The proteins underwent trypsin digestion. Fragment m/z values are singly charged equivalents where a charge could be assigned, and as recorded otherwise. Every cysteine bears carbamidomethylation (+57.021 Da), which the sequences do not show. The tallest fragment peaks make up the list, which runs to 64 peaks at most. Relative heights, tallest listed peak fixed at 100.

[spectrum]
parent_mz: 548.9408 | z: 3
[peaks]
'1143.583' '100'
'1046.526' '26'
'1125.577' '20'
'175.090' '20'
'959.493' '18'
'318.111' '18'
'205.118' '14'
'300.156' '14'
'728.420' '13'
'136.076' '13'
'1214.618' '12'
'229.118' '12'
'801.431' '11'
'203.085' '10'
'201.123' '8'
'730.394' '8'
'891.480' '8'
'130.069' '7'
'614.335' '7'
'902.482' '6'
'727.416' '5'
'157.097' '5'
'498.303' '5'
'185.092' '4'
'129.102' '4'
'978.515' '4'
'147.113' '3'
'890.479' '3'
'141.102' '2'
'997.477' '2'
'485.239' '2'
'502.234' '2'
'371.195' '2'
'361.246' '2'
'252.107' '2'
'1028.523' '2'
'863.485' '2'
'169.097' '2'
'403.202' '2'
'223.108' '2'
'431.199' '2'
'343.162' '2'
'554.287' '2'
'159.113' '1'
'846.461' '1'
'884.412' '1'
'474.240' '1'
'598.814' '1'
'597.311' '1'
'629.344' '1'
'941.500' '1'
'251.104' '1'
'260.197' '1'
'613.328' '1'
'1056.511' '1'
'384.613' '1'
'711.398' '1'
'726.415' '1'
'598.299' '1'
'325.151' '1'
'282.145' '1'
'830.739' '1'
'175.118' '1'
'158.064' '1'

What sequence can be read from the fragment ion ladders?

Precursor (3+) at m/z 548.9408: neutral mass 1643.801 Da.

y ions in order from the C-terminus, measured from water plus a proton (19.018):
y1 147.113: +128.095 = K
y2 260.197: +113.084 = L/I
y3 361.246: +101.049 = T
y4 498.303: +137.057 = H
y5 629.344: +131.041 = M
y6 730.394: +101.050 = T
y7 801.431: +71.037 = A
y8 902.482: +101.051 = T
y9 959.493: +57.011 = G
y10 1046.526: +87.033 = S
y11 1143.583: +97.057 = P
y12 1214.618: +71.035 = A
Subtracting the last y ion from MH+: 430.19 = a stretch that the mass alone does not identify

b fragments, read from the N-terminus, starting with one proton (1.007):
b2 203.085: +202.078 = a mass that would fit A + M, or D + S, or T + T
b3 318.111: +115.026 = D
b4 431.199: +113.088 = L/I
b5 502.234: +71.035 = A

What the steps support is [202.078 Da]DLAPSGTATMHTLK; they leave the rest open. Any L could be I.

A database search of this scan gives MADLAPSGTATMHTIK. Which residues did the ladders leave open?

Gap 202.078 -> MA (202.078)
The peptide's calculated mass is 1643.801 Da.

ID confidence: very strong
Fragment matches: {"147.113": "y(1)", "260.197": "y(2)", "361.246": "y(3)", "498.303": "y(4)", "629.344": "y(5)", "730.394": "y(6)", "801.431": "y(7)", "902.482": "y(8)", "959.493": "y(9)", "1046.526": "y(10)", "1143.583": "y(11)", "1214.618": "y(12)", "203.085": "b(2)", "318.111": "b(3)", "431.199": "b(4)", "502.234": "b(5)", "129.102": "y(1)-H2O", "1028.523": "y(10)-H2O", "1125.577": "y(11)-H2O", "598.814": "y(12)-H2O²⁺", "175.090": "a(2)", "403.202": "a(4)", "474.240": "a(5)", "141.102": "internal AP-CO", "157.097": "internal PS-CO", "169.097": "internal AP", "185.092": "internal PS", "201.123": "internal DL-CO", "229.118": "internal DL", "300.156": "internal ADL", "343.162": "internal PSGT", "371.195": "internal ADLA"}